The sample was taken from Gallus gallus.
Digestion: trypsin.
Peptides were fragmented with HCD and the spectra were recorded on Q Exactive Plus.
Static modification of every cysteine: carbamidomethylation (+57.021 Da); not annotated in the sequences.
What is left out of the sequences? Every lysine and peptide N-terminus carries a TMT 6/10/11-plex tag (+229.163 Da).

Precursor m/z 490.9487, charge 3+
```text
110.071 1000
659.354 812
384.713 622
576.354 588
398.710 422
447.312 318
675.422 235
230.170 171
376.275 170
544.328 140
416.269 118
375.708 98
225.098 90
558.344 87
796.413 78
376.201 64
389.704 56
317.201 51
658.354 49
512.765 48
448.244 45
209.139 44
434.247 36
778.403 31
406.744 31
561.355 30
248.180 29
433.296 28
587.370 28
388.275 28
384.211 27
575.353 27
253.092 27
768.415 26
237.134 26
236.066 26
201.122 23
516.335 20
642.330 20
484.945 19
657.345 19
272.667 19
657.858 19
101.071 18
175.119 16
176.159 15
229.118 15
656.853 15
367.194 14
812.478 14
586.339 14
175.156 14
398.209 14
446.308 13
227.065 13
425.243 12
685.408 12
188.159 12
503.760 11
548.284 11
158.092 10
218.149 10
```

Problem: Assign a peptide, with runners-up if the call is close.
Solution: SVQDHVEAK [99%]

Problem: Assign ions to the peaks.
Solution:
* 376.275 = y1
* 447.312 = y2
* 576.354 = y3
* 675.422 = y4
* 812.478 = y5
* 406.744 = y5++
* 317.201 = b1
* 416.269 = b2
* 544.328 = b3
* 659.354 = b4
* 796.413 = b5
* 398.710 = b5++
* 448.244 = b6++
* 512.765 = b7++
* 548.284 = b8++
* 558.344 = y3-H2O
* 642.330 = b4-NH3
* 778.403 = b5-H2O
* 389.704 = b5-H2O++
* 503.760 = b7-H2O++
* 388.275 = a2
* 516.335 = a3
* 768.415 = a5
* 484.945 = p-H2O+++
* 201.122 = VE-CO internal
* 209.139 = HV-CO internal
* 225.098 = DH-CO internal
* 229.118 = VE internal
* 237.134 = HV internal
* 253.092 = DH internal
* 101.071 = imm Q
* 110.071 = imm H
* 230.170 = cleaved tag

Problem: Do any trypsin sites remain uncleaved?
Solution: It has none.

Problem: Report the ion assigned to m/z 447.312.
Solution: The peak at m/z 447.312 is y2: the last 2 residues (AK), charge 1+.

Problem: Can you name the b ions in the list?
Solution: b1, b2, b3, b4, b5, b6, b7 and b8.